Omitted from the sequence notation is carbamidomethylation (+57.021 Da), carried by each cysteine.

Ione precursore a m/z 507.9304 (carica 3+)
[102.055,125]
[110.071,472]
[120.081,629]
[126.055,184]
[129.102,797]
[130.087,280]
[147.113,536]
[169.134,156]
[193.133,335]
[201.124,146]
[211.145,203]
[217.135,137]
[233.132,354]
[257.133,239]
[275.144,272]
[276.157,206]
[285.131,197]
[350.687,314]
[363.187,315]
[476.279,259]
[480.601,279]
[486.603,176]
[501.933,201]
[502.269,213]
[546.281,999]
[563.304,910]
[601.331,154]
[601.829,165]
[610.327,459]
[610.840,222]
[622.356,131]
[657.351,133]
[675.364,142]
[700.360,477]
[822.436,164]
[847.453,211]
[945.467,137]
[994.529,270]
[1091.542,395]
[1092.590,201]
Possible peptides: {"(ac)-M(ox)IKPFFHSLSEK": "99%"}
Modifications: acetylation on the N-terminus and oxidation on M1
Calculated mass: 1520.7697 Da
Explained intensity: 73%
Cleavages seen: 9 of 11
Protein: Thioredoxin (TXN, P10599)
Protein positions: 37-48
Taxon: Homo sapiens
Precursor neutral mass: 1520.769 Da
Fragment matches: 546.281 (y9(2+)), 563.304 (y5), 129.102 (y1-H2O), 120.081 (imm(F)), 147.113 (y1), 700.360 (y6), 110.071 (imm(H)), 610.327 (y10(2+)), 1091.542 (y9), 363.187 (y3), 350.687 (y6(2+)), 130.087 (y1-NH3), 275.144 (a2), 476.279 (y4), 502.269 (parent-H2O(3+) isotope), 276.157 (y2), 501.933 (parent-H2O(3+)), 285.131 (b2-H2O), 601.829 (y10-H2O(2+) isotope), 822.436 (b6), 601.331 (y10-H2O(2+)), 201.124 (int(SL)), 675.364 (b5), 657.351 (b5-H2O), 102.055 (imm(E))

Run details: The sample was sourced from Homo sapiens. Proteolytic enzyme: trypsin. Fragmentation was done with HCD.